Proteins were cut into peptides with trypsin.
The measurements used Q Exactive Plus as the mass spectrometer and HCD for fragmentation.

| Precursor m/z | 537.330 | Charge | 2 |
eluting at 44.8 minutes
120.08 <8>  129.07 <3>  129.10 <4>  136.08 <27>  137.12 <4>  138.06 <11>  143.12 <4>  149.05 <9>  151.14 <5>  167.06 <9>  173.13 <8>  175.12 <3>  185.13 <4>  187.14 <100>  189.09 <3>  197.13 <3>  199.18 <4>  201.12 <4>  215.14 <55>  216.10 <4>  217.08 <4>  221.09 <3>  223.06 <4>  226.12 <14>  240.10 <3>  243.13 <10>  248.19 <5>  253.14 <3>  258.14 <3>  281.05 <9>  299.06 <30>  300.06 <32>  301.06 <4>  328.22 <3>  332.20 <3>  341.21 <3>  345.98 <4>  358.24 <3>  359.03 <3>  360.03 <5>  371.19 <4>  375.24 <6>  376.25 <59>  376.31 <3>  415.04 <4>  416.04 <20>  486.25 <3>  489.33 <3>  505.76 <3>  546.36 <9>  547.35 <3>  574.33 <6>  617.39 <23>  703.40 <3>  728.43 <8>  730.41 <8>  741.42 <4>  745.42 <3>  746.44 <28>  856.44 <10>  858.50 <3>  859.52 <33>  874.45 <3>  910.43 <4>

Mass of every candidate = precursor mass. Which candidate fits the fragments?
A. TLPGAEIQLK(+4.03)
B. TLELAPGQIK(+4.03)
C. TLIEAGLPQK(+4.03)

Result: C, TLIEAGLPQK(+4.03).

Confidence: secure, 99%
Annotated peaks:
internal AG	129.07
y1+	151.14
a2+	187.14
b2-H2O+	197.13
b2+	215.14
internal PQ	226.12
internal IE	243.13
b3+	328.22
y3-H2O+	358.24
internal IEAG	371.19
y3+	376.25
y4+	489.33
y5+	546.36
y6+	617.39
y7-H2O+	728.43
y7+	746.44
y8+	859.52